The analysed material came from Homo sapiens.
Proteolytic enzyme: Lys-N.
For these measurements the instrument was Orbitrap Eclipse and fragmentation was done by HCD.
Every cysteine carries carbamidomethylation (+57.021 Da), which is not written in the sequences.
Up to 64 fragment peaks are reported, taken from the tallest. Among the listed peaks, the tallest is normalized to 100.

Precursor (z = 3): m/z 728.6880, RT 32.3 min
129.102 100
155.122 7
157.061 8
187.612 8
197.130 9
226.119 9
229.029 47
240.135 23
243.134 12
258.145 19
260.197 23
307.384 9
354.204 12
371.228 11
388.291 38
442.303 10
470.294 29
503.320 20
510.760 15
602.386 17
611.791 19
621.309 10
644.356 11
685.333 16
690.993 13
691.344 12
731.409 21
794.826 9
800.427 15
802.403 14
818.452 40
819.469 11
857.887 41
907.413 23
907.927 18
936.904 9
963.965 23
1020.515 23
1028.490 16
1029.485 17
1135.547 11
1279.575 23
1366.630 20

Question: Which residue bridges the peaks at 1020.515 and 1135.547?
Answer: The gap amounts to 115.032; the matching residue is aspartate (D) at residue mass 115.027.

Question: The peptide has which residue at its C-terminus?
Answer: The residue is leucine or isoleucine (L/I).

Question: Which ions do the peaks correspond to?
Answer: 260.197 = y_2+ +KL, 388.291 = y_3+ +K, 503.320 = y_4+ +D, 602.386 = y_5+ +V, 818.452 = y_7+ +SE, 1020.515 = y_9+ +SD, 510.760 = y_9++, 1135.547 = y_10+ +D, 611.791 = y_11++ +S, 1366.630 = y_13+ +SG, 857.887 = y_17++, 907.413 = y_18++ +V, 963.965 = y_19++ +L, 1028.490 = y_20++ +E, 258.145 = b_2+ +KE, 371.228 = b_3+ +L, 470.294 = b_4+ +V, 644.356 = b_6+ +SS, 240.135 = b_2-H2O+, 354.204 = b_3-NH3+, 800.427 = b_8-H2O+, 442.303 = a_4+, 243.134 = int EL

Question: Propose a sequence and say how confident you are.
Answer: KELVSSSSSGSDSDSEVDKKL
Confidence: firm, 99%

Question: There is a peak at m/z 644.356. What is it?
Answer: It is b_6+ at m/z 644.356: the first 6 residues (KELVSS), charge 1+.